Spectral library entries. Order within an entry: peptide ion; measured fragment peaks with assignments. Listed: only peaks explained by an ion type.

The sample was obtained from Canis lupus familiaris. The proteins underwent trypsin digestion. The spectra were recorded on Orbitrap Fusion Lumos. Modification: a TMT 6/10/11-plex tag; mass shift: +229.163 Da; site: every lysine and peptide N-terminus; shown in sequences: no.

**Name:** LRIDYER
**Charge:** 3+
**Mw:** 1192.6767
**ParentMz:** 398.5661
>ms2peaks
(727.468, 100) "b4";
(175.118, 91) "y1";
(467.226, 89) "y3";
(482.330, 59) "b2-17";
(582.253, 57) "y4";
(250.181, 40) "b2^2+";
(343.255, 38) "b1";
(136.075, 35) "immonium Y";
(230.170, 35) "cleaved tag";
(695.338, 28) "y5";
(251.103, 23) "int. DY-28";
(315.260, 19) "a1";
(304.162, 18) "y2";
(710.443, 18) "b4-17";
(112.087, 14) "immonium R-17";
(265.119, 14) "int. YE-28";
(158.092, 14) "y1-17";
(834.418, 12) "y6-17";
(565.226, 9) "y4-17";
(450.199, 8) "y3-17";
(564.244, 7) "y4-18";
(595.414, 7) "b3-17";
(293.114, 5) "int. YE";
(286.151, 5) "y2-18";
(279.097, 5) "int. DY";
(417.709, 5) "y6-17^2+";
(677.325, 5) "y5-18";
(102.055, 4) "immonium E"
Estimated confidence: almost certain, 99%

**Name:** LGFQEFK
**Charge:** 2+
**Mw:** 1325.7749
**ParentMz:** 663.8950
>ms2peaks
(230.170, 100) "cleaved tag";
(376.276, 41) "y1";
(523.345, 23) "y2";
(315.260, 22) "a1";
(400.276, 17) "b2";
(343.255, 16) "b1";
(652.388, 15) "y3";
(675.404, 14) "b4";
(984.537, 13) "y6";
(804.445, 10) "b5";
(547.345, 10) "b3";
(519.349, 10) "a3";
(780.447, 6) "y4";
(120.081, 5) "immonium F";
(927.514, 4) "y5"
Estimated confidence: almost certain, 99%

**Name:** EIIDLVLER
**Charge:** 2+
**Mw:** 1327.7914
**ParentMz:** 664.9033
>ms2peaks
(700.408, 100) "b4";
(629.399, 81) "y5";
(813.493, 59) "b5";
(175.119, 56) "y1";
(912.561, 48) "b6";
(230.170, 46) "cleaved tag";
(472.296, 34) "b2";
(359.213, 31) "b1";
(857.510, 29) "y7";
(970.593, 29) "y8";
(342.204, 15) "int. IID"
Estimated confidence: almost certain, 99%

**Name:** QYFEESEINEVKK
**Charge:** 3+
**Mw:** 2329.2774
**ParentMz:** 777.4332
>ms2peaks
(230.170, 100) "cleaved tag";
(358.229, 51) "b1";
(1973.063, 47) "y12";
(376.276, 46) "y1";
(1142.522, 40) "b7";
(521.293, 28) "b2";
(1075.692, 28) "y5";
(832.603, 28) "y3";
(797.407, 27) "b4";
(538.349, 25) "y5^2+";
(668.364, 24) "b3";
(330.234, 23) "a1";
(733.535, 22) "y2";
(594.890, 19) "y6^2+";
(926.452, 18) "b5";
(1013.482, 16) "b6";
(1188.779, 15) "y6";
(1404.849, 15) "y8";
(1255.604, 13) "b8";
(493.298, 13) "a2";
(702.929, 13) "y8^2+";
(905.507, 13) "y11^2+";
(481.327, 11) "y4^2+";
(771.433, 11) "prec-18^3+";
(1369.654, 10) "b9";
(995.467, 9) "b6-18";
(1498.699, 8) "b10";
(961.638, 7) "y4";
(640.371, 7) "a3";
(1114.521, 7) "a7";
(311.140, 7) "int. YF";
(1124.500, 6) "b7-18"
Estimated confidence: almost certain, 99%

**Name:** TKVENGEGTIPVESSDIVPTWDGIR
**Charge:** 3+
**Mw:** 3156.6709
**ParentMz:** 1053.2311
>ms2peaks
(1374.763, 100) "b9";
(345.224, 60) "y3";
(1346.770, 60) "a9";
(844.431, 52) "y7";
(1273.716, 42) "b8";
(1670.830, 34) "y15";
(1356.749, 27) "b9-18";
(169.133, 22) "int. PV-28";
(175.118, 21) "y1";
(230.170, 21) "cleaved tag";
(1345.673, 20) "y12";
(1056.584, 19) "y9";
(608.852, 18) "b7^2+";
(1474.718, 17) "y13";
(326.170, 14) "int. PVE";
(943.501, 13) "y8";
(197.128, 12) "int. PV";
(458.796, 12) "b4^2+";
(515.818, 10) "b5^2+";
(827.412, 9) "y7-17";
(544.332, 9) "b6^2+";
(735.418, 9) "b10-18^2+";
(171.112, 9) "int. GI";
(158.093, 7) "y1-17"
Estimated confidence: almost certain, 99%